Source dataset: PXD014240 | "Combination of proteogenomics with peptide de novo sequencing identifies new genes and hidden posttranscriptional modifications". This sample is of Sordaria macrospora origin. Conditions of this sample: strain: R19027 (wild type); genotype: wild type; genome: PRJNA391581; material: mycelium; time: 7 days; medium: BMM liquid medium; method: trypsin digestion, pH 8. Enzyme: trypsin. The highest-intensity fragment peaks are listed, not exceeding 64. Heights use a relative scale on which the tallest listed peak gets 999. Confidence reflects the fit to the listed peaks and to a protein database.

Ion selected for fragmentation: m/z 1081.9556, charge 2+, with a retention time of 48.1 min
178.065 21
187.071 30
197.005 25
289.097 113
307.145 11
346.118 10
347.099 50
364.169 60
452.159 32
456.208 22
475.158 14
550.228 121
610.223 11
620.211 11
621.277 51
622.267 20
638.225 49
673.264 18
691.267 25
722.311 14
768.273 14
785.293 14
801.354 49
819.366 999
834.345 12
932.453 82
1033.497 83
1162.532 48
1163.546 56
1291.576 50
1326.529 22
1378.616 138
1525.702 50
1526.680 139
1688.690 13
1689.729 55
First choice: GEC[+57.0215]QYFSEETIPTAGEGC[+57.0215]K 99%
Calculated monoisotopic mass: 2161.8932 Da
Precursor mass error: +1.6 ppm
Bond coverage: 15 of 18
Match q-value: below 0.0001
Precursor neutral mass: 2161.897 Da
Order not fixed by the main ion series: G1-E2, G15-E16, C18-K19
Labelled peaks: b2 = 187.071; C[+57.0215]Q internal = 289.097; y2 = 307.145; b3 = 347.099; y3 = 364.169; C[+57.0215]QY internal = 452.159; PTAGE internal = 456.208; b4 = 475.158; y5 = 550.228; b5-H2O = 620.211; y6 = 621.277; b5 = 638.225; y7 = 722.311; b6-NH3 = 768.273; b6 = 785.293; y8-H2O = 801.354; y8 = 819.366; y9 = 932.453; y10 = 1033.497; y11 = 1162.532; y11 M+1 = 1163.546; y12 = 1291.576; b11-H2O = 1326.529; y13 = 1378.616; y14 = 1525.702